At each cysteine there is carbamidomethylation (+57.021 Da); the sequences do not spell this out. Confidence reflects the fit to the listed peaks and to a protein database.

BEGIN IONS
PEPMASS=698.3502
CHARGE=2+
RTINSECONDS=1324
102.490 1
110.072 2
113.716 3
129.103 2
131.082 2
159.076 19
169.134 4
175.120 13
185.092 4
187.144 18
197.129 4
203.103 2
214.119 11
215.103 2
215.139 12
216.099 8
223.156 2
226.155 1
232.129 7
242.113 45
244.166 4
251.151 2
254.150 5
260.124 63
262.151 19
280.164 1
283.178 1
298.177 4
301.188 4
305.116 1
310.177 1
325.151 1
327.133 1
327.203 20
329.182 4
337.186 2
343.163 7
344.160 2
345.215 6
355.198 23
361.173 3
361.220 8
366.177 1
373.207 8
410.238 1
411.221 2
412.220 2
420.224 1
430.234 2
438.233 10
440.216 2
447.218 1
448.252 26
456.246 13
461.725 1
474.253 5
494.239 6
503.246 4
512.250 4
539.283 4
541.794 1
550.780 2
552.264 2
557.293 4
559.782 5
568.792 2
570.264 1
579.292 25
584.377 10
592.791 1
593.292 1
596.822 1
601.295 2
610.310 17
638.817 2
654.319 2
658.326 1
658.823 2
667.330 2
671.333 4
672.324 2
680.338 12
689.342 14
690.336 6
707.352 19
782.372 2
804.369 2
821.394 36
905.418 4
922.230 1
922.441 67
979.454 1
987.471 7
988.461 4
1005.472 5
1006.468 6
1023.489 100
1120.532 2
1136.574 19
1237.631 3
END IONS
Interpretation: TGTLTTNQMSVSR (99%)
Modified residues: none
Elemental formula: C55H98N18O22S
Calculated mass: 1394.6824 Da
Error: +2.5 ppm
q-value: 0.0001
Protein: Calcium-transporting ATPase (PSYICH_LOCUS15424, A0A9P0DBF1)
Residues: 353-365
Organism: Psylliodes chrysocephalus
Observed mass: 1394.686 Da
Residues the ladder does not order: T1-G2
Fragment assignments: y1 (175.120) | y2 (262.151) | y3 (361.220) | y4 (448.252) | y5 (579.292) | y6 (707.352) | y7 (821.394) | y8 (922.441) | y8²⁺ (461.725) | y9 (1023.489) | y9²⁺ (512.250) | y10 (1136.574) | y10²⁺ (568.792) | y11 (1237.631) | b2 (159.076) | b3 (260.124) | b4 (373.207) | b5 (474.253) | b7 (689.342) | y7-NH3 (804.369) | y8-NH3 (905.418) | y9-H2O (1005.472) | y9-NH3 (1006.468) | y9-H2O²⁺ (503.246) | y10-H2O²⁺ (559.782) | y11-H2O²⁺ (610.310) | y12-H2O²⁺ (638.817) | b3-H2O (242.113) | b4-H2O (355.198) | b5-H2O (456.246) | b6-H2O (557.293) | b7-H2O (671.333) | b7-NH3 (672.324) | a2 (131.082) | a3 (232.129) | a4 (345.215) | int. TT-H2O (185.092) | int. TL-CO (187.144) | int. TL-H2O (197.129) | int. TT (203.103) | int. TL (215.139) | int. TN (216.099)

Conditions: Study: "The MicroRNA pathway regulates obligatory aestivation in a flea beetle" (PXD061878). The sample was taken from Psylliodes chrysocephalus. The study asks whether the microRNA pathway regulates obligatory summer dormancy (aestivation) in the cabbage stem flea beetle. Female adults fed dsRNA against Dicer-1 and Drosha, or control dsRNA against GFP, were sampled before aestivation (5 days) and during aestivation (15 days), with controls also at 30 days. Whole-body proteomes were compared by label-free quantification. Sample details: material: whole body, adult females (pool of 4). The enzyme used for digestion was trypsin. Acquired on Q Exactive with HCD.